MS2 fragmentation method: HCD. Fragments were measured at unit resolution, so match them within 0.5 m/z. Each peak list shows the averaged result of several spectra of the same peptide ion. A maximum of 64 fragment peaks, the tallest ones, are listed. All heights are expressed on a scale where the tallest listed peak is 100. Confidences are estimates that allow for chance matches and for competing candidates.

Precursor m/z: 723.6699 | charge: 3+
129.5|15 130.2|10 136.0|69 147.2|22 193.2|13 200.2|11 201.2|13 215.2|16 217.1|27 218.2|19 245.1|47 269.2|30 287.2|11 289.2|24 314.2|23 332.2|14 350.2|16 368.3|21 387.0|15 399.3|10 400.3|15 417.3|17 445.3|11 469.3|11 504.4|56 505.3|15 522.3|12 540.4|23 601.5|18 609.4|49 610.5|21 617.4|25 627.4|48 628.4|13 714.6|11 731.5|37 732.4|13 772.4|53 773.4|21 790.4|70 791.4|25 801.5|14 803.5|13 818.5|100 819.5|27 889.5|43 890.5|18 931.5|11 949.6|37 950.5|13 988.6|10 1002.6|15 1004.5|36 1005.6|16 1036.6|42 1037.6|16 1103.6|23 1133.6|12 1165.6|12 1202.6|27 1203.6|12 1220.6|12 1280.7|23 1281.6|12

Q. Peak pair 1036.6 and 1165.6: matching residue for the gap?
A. The peaks are 129.0 apart, matching glutamate (E) with residue mass 129.0.

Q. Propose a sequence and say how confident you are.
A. HMVTASYVDESMSNLSQAAK
How sure: confident, 99%

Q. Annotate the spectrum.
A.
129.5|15 [?] 130.2|10 [?] 136.0|69 [imm. Y] 147.2|22 [y1] 193.2|13 [?] 200.2|11 [y2-18] 201.2|13 [y2-17] 215.2|16 [?] 217.1|27 [?] 218.2|19 [?] 245.1|47 [?] 269.2|30 [b2] 287.2|11 [?] 289.2|24 [y3] 314.2|23 [b6^2+] 332.2|14 [?] 350.2|16 [b3-18] 368.3|21 [b3] 387.0|15 [?] 399.3|10 [?] 400.3|15 [y4-17] 417.3|17 [y4] 445.3|11 [b8^2+] 469.3|11 [b4] 504.4|56 [y5] 505.3|15 [y5 isotope] 522.3|12 [b5-18] 540.4|23 [b5] 601.5|18 [?] 609.4|49 [b6-18] 610.5|21 [b6-18 isotope] 617.4|25 [y6] 627.4|48 [b6] 628.4|13 [b6 isotope] 714.6|11 [?] 731.5|37 [y7] 732.4|13 [y7 isotope] 772.4|53 [?] 773.4|21 [?] 790.4|70 [b7] 791.4|25 [b7 isotope] 801.5|14 [y8-17] 803.5|13 [?] 818.5|100 [y8] 819.5|27 [y8 isotope] 889.5|43 [b8] 890.5|18 [b8 isotope] 931.5|11 [y9-18] 949.6|37 [y9] 950.5|13 [y9 isotope] 988.6|10 [?] 1002.6|15 [?] 1004.5|36 [b9] 1005.6|16 [b9 isotope] 1036.6|42 [y10] 1037.6|16 [y10 isotope] 1103.6|23 [?] 1133.6|12 [b10] 1165.6|12 [y11] 1202.6|27 [b11-18] 1203.6|12 [b11-18 isotope] 1220.6|12 [b11] 1280.7|23 [y12] 1281.6|12 [y12 isotope]

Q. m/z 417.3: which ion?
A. The peak at m/z 417.3 is y4: the last 4 residues (QAAK), charge 1+.

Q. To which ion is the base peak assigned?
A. m/z: 818.5 | Ion: y8 | Description: the last 8 residues (SNLSQAAK), charge 1+